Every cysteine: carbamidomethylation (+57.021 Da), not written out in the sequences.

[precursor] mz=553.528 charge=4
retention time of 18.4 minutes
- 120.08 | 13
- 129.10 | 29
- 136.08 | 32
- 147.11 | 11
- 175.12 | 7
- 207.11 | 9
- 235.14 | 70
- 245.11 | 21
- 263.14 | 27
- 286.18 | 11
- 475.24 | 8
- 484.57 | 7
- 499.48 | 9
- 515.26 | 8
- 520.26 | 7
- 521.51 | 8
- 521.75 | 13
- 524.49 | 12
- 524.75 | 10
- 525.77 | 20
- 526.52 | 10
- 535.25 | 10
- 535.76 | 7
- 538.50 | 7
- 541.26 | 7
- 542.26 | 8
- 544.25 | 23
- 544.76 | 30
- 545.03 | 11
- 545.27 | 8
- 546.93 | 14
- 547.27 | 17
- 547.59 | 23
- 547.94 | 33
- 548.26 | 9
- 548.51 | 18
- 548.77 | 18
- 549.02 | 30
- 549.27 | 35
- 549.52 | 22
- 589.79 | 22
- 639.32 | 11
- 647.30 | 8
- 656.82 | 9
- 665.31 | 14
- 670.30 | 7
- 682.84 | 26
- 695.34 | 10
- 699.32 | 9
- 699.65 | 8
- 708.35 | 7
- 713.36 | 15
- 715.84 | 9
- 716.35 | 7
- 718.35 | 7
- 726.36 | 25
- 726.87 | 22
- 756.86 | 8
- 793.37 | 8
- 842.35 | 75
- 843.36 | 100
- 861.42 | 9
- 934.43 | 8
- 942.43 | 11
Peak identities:
549.27: p-17^4
549.02: p-18^4
682.84: y12^2
726.36: y13^2
549.52: p-17^4 iso1
589.79: y10^2
525.77: y9^2
120.08: immonium F
639.32: y11^2
475.24: y8^2
647.30: b5
484.57: y13^3
175.12: y1
Peptide: KPFNCLSSVQTHERAHSGR - 0.90
Modifications: only the fixed ones
Elemental formula: C92H147N33O29S
Theoretical neutral mass: 2210.0763 Da
Share of listed intensity explained: 21%
Measured neutral mass: 2210.083 Da
Order not fixed by the main ion series: K1-C5, H12-G18

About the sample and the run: Experimental condition: run type: standard. The method of fragmentation was HCD. Origin: chemical peptide synthesis.